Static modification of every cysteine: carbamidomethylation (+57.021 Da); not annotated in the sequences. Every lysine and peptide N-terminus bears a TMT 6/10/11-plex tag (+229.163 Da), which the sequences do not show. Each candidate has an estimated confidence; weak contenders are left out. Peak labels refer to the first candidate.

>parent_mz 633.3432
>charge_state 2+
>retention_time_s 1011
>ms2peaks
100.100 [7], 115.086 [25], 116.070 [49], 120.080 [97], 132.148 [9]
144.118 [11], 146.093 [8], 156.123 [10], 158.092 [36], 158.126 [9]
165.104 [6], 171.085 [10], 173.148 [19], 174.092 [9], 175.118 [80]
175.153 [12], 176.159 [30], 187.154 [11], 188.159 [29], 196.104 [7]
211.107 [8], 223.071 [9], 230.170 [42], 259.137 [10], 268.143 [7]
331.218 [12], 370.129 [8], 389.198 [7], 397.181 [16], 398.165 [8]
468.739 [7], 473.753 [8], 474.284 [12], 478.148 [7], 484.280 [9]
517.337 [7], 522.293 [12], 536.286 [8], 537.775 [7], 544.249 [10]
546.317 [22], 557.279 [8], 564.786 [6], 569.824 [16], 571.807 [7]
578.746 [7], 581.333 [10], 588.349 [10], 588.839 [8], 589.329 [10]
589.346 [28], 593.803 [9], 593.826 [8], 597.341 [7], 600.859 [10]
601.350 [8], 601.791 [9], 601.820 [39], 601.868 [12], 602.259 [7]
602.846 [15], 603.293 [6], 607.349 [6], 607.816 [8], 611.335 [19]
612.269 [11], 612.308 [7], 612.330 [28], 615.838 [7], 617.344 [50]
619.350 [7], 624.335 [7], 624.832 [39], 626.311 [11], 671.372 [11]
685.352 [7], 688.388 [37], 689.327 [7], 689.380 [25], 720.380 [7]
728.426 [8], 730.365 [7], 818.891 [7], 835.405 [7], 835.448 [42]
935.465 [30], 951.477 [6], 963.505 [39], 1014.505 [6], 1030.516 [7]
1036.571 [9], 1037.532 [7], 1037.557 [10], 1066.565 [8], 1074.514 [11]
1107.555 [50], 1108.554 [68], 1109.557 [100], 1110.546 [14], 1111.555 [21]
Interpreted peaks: 120.080 imm(F), 158.092 y(1)-NH3, 175.118 y(1), 230.170 cleaved tag, 331.218 b(1), 546.317 b(3), 589.346 a(4), 617.344 b(4), 624.335 precursor-H2O(2+), 624.832 precursor-NH3(2+), 688.388 b(5), 720.380 y(6), 835.448 b(6), 935.465 y(8), 963.505 b(7)
Sequences that fit:
* TTNAAFQQR | high, 98%
PTMs: only the fixed ones
Share of listed intensity explained: 33%
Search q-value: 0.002
Source protein: PUB domain-containing protein (HaLaN_06342, A0A699YV98)
Position in protein: 111-119
Measured neutral mass: 1264.672 Da

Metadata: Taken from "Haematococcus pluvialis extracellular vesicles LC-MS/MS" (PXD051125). EVs isolated from culture medium; proteins extracted with an exosome protein kit, reduced with DTT, alkylated with iodoacetamide, trypsin digested, C18 desalted, TMT labelled, HPLC fractionated, LC-MS/MS, MaxQuant. Sample details: organism: Haematococcus pluvialis; material: extracellular vesicles from culture medium; treatment: high light (350 µmol/m2/s) and sodium acetate (45 mM) stress; extract: exosome protein extraction kit, tryptic peptides; method: TMT labelling, HPLC fractionation, LC-MS/MS. Protease used: trypsin.